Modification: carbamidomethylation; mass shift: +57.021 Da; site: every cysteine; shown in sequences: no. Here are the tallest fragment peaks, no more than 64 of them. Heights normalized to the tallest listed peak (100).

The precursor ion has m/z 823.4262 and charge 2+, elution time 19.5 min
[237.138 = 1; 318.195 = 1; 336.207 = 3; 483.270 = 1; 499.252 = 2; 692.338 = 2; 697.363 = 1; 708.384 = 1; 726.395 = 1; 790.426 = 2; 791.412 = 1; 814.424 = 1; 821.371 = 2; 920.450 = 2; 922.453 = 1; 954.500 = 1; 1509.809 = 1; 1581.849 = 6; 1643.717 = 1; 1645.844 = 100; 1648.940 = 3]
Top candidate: HVVFGSVVEGM(+15.99)DVVR, probability 90%
Modified residues: oxidation on M11
Monoisotopic mass: 1644.8294 Da
Precursor mass error: +5.1 ppm
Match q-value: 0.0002
Observed mass: 1644.838 Da
Residues whose order the peaks leave open: H1-V2, G5-V7, G10-R15
Fragment assignments: p+ (1645.84), b3+ (336.21), y8+ (920.45), y7+ (821.37), y6+ (692.34), p-H2O++ (814.42), b3-H2O+ (318.20), b4+ (483.27), b7-H2O+ (708.38), b7+ (726.40), b9+ (954.50), b2+ (237.14)

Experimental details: The proteins had been digested by trypsin. The instrument in this experiment was timsTOF Pro.